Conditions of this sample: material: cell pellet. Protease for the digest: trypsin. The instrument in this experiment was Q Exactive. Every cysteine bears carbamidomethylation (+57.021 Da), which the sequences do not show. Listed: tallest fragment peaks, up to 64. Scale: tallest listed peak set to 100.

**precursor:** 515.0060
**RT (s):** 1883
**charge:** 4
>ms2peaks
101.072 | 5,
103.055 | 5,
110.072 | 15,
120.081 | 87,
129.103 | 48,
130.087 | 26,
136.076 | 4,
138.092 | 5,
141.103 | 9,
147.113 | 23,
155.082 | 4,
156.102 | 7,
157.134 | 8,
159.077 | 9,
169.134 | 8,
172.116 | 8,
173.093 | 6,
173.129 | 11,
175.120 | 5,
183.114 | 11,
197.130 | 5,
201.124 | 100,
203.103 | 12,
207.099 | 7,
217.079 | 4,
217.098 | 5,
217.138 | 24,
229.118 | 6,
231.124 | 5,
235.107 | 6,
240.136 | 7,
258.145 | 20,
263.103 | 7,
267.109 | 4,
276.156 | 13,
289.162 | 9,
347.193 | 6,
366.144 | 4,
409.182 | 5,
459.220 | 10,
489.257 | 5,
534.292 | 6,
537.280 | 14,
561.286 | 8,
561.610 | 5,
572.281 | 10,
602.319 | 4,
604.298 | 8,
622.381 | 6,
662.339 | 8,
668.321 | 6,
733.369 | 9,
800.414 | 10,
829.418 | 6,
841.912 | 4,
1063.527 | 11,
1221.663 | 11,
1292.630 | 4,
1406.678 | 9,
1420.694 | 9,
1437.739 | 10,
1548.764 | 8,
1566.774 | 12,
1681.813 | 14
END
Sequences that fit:
1) DLFDESEKRHPVQEAEK, 0.99
PTMs: none
Elemental formula: C88H137N25O32
Calculated mass: 2055.9861 Da
Mass error: +4.2 ppm
Matched intensity: 59%
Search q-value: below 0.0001
Source protein: BAAT/Acyl-CoA thioester hydrolase C-terminal domain-containing protein (HMPREF9195_00584, A0AA87TFS4)
Neutral mass: 2055.995 Da
Peaks accounted for: y1 +K = 147.113, y2 +E = 276.156, y3 +A = 347.193, y5 +QE = 604.298, y7 +PV = 800.414, y10 +KRH = 1221.663, y12 +SE = 1437.739, y13 +E = 1566.774, y14 +D = 1681.813, b2 +DL = 229.118, y1-H2O = 129.103, y1-NH3 = 130.087, y2-H2O = 258.145, y13-H2O = 1548.764, a2 = 201.124, int(PV-CO) = 169.134, int(PV) = 197.130, int(FD-CO) = 235.107, int(FD) = 263.103, immonium Q = 101.072, immonium H = 110.072, immonium F = 120.081